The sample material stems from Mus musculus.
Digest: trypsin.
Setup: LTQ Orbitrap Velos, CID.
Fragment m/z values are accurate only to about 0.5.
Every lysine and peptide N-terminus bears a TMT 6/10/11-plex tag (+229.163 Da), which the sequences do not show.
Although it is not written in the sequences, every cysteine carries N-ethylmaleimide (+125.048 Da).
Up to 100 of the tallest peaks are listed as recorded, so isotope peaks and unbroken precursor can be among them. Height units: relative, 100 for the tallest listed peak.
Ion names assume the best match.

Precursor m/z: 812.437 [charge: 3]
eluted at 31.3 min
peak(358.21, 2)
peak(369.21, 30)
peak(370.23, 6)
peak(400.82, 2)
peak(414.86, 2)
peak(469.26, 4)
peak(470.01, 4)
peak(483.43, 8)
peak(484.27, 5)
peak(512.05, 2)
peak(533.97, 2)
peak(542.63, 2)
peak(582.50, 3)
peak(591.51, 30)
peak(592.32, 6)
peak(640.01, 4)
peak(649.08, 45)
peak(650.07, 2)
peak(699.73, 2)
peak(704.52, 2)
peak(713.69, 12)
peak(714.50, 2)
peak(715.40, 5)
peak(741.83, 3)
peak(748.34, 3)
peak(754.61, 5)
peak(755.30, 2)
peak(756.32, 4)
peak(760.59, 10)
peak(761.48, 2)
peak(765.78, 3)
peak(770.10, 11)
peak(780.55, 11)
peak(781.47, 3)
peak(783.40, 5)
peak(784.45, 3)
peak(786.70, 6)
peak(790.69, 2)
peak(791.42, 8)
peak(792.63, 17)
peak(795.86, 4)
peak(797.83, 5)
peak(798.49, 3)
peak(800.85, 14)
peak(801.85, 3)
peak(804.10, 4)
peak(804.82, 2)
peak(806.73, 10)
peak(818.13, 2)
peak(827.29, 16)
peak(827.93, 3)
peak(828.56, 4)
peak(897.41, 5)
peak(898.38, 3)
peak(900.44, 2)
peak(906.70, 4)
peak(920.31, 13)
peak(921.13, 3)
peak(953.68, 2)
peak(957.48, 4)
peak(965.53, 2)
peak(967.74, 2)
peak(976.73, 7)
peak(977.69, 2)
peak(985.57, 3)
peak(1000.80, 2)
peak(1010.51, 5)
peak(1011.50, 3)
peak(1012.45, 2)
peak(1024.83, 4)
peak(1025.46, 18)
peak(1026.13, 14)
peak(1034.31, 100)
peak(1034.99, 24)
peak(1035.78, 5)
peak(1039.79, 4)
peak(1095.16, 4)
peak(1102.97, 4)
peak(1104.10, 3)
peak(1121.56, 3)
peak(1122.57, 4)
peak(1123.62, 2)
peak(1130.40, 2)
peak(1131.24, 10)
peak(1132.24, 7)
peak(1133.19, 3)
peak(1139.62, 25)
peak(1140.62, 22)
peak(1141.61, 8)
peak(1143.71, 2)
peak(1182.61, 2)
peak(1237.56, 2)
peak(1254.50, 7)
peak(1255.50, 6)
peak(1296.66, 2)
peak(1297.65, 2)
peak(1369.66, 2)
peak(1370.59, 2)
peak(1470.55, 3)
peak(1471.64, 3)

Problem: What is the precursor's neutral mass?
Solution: By the relation M = (m/z − 1.00728) × 3, M is 2434.289 Da.

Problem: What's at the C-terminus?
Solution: R, that is, arginine.

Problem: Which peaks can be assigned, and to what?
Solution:
* 369.21 = y3
* 783.40 = y6
* 897.41 = y7
* 1010.51 = y8
* 1139.62 = y9
* 1254.50 = y10
* 1369.66 = y11
* 1470.55 = y12
* 1039.79 = y15^2
* 358.21 = b1
* 715.40 = b2
* 828.56 = b3
* 483.43 = b4^2
* 591.51 = b6^2
* 649.08 = b7^2
* 713.69 = b8^2
* 770.10 = b9^2
* 827.29 = b10^2
* 920.31 = b11^2
* 976.73 = b12^2
* 1034.31 = b13^2
* 1131.24 = b15^2
* 1025.46 = b13-H2O^2 or b13-NH3^2
* 806.73 = prec-H2O^3
* 370.23 = y3 isotope
* 784.45 = y6 isotope
* 898.38 = y7 isotope
* 1011.50 = y8 isotope
* 1140.62 = y9 isotope
* 1255.50 = y10 isotope
* 1471.64 = y12 isotope

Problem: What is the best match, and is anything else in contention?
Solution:
* QKLHTDDELNWLDHGR, almost certain

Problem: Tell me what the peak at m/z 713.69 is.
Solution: m/z 713.69 corresponds to b8^2, i.e. the first 8 residues (QKLHTDDE), charge 2+.

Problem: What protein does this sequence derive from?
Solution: Talin-1 (Tln1, P26039), residues 163 to 178.